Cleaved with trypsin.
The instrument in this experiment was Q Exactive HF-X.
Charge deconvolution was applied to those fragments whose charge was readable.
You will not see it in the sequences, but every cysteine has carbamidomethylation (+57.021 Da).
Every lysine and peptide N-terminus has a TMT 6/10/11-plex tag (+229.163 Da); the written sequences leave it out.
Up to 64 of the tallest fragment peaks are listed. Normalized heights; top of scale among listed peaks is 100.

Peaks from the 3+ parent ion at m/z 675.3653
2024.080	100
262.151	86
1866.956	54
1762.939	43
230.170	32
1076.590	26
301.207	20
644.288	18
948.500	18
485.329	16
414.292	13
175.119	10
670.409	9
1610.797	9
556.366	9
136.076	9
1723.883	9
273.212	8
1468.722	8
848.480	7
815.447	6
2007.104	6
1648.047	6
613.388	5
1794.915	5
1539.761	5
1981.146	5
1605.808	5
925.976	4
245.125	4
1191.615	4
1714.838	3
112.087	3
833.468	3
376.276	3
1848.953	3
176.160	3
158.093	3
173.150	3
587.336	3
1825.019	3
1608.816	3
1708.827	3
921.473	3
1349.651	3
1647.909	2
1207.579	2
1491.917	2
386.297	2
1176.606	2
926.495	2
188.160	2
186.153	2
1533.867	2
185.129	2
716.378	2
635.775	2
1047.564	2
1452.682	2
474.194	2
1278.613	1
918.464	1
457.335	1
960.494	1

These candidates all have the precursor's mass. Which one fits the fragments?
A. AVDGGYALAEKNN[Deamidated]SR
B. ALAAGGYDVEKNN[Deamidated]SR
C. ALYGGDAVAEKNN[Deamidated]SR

B

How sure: confident, 98%
Assignments:
* 2024.080 = precursor
* 262.151 = y2
* 1762.939 = b13
* 230.170 = cleaved tag
* 1076.590 = y7
* 301.207 = b1
* 948.500 = b8
* 485.329 = b3
* 414.292 = b2
* 175.119 = y1
* 670.409 = b6
* 1610.797 = y13
* 556.366 = b4
* 136.076 = imm(Y)
* 1723.883 = y14
* 273.212 = a1
* 1468.722 = y11
* 848.480 = y5
* 613.388 = b5
* 1539.761 = y12
* 245.125 = y2-NH3
* 1191.615 = y8
* 112.087 = imm(R-NH3)
* 833.468 = b7
* 158.093 = y1-NH3
* 587.336 = int(KNN[Deamidated])
* 1647.909 = b12
* 386.297 = a2
* 1176.606 = b10
* 1533.867 = b11
* 185.129 = int(LA)
* 716.378 = int(EKNN[Deamidated])
* 1047.564 = b9
* 474.194 = y4-NH3
* 457.335 = a3
* 960.494 = y6-NH3